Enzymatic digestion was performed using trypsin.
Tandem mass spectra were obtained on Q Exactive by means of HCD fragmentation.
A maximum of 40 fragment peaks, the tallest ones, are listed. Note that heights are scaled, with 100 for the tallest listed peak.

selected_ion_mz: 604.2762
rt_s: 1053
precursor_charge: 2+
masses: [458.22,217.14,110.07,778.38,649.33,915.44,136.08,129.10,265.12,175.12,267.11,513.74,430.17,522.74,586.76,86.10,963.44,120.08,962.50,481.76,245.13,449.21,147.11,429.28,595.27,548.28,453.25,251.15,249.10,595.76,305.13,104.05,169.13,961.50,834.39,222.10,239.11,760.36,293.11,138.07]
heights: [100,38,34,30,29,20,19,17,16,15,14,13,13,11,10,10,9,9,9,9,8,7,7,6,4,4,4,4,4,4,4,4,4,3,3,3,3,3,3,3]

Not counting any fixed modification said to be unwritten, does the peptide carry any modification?
No reportable modification.

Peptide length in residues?
Peptide length = 9 residues.

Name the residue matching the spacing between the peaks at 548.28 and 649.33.
A residue mass of 101.05, that of threonine (T), matches the observed gap of 101.05.

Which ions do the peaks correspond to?
458.22 -> y7^2+, 217.14 -> internal ML-28, 110.07 -> imm. H, 778.38 -> y6, 649.33 -> y5, 915.44 -> y7, 136.08 -> imm. Y, 265.12 -> a2, 175.12 -> y1, 267.11 -> internal EH, 513.74 -> y8-18^2+, 430.17 -> b3, 522.74 -> y8^2+, 86.10 -> imm. L/I, 245.13 -> internal ML, 449.21 -> y7-18^2+, 595.27 -> parent-18^2+, 548.28 -> y4, 249.10 -> internal EH-18, 595.76 -> parent-17^2+, 104.05 -> imm. M, 239.11 -> internal EH-28, 760.36 -> y6-18, 293.11 -> b2

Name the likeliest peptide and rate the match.
YEHETEMLR
Est. probability: 99%